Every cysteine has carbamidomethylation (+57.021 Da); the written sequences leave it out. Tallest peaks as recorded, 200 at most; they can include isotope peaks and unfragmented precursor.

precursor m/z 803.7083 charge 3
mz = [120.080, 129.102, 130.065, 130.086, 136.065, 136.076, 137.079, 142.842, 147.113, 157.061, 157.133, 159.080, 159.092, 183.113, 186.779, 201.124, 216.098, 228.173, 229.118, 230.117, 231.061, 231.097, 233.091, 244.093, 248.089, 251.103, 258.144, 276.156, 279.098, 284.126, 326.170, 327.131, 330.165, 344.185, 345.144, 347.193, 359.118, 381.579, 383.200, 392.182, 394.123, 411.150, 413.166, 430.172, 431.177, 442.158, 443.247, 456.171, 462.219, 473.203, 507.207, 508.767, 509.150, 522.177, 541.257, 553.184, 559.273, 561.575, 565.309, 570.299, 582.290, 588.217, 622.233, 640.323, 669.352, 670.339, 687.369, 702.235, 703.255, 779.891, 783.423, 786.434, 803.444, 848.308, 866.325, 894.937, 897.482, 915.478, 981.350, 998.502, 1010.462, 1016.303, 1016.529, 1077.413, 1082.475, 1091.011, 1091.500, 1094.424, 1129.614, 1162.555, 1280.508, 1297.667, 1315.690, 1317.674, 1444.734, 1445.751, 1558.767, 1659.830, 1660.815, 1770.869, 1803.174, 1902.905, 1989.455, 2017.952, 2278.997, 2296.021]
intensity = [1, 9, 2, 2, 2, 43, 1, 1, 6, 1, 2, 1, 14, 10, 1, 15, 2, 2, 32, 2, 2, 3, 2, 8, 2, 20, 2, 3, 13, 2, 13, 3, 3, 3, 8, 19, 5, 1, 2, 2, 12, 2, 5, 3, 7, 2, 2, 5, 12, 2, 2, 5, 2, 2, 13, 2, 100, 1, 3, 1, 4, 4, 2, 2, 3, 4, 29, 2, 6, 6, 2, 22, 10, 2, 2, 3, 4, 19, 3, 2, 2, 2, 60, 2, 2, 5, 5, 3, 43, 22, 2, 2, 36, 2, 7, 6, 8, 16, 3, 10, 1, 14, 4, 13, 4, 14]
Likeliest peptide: IDYDDQTNEWLTEVKPN[Deamidated]AEK - very high
Mods: deamidation on N17
Chemical formula: C105H157N25O40
Cleavages seen: 19 of 19
Neutral mass: 2408.103 Da
Fragment annotation: 129.102 -> y1-H2O, 130.086 -> y1-NH3, 136.076 -> Imm-Y, 137.079 -> Imm-Y isotope, 147.113 -> y1, 159.092 -> Imm-W, 201.124 -> a2, 216.098 -> internal TN, 228.173 -> internal VK, 229.118 -> b2, 231.061 -> internal DD, 231.097 -> internal TE, 244.093 -> internal DQ, 251.103 -> internal DY-CO, 258.144 -> y2-H2O, 276.156 -> y2, 279.098 -> internal DY, 284.126 -> internal PN[Deamidated]A, 327.131 -> internal DQT-H2O, 330.165 -> y3-NH3, 344.185 -> y6^2+, 345.144 -> internal DQT, 347.193 -> y3, 359.118 -> internal DDQ, 392.182 -> b3, 394.123 -> internal DYD, 413.166 -> internal PN[Deamidated]AE, 430.172 -> internal NEW, 462.219 -> y4, 473.203 -> internal QTNE, 507.207 -> b4, 508.767 -> y9^2+, 509.150 -> internal DYDD, 541.257 -> y5-H2O, 559.273 -> y5, 565.309 -> y10^2+, 622.233 -> b5, 669.352 -> y6-H2O, 670.339 -> y6-NH3, 687.369 -> y6, 779.891 -> y13^2+, 786.434 -> y7, 897.482 -> y8-H2O, 915.478 -> y8, 998.502 -> y9-H2O, 1016.529 -> y9, 1077.413 -> b9-NH3, 1082.475 -> y18-NH3^2+, 1091.011 -> y18^2+, 1094.424 -> b9, 1129.614 -> y10, 1280.508 -> b10, 1297.667 -> y11-H2O, 1315.690 -> y11, 1444.734 -> y12, 1558.767 -> y13, 1659.830 -> y14, 1770.869 -> y15-NH3, 1902.905 -> y16, 2017.952 -> y17, 2278.997 -> y19-NH3, 2296.021 -> y19

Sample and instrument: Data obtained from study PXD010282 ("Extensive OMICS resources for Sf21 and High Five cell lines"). Species listed for the study: Spodoptera frugiperda and Trichoplusia ni. The sample: strain: High Five; material: cells; extract: tryptic peptides, high pH reversed-phase prefractionated; method: MaxQuant Andromeda peak list, HCD FTMS. The proteins underwent trypsin digestion. Where isotope peaks gave a fragment's charge, it was converted to its singly charged m/z.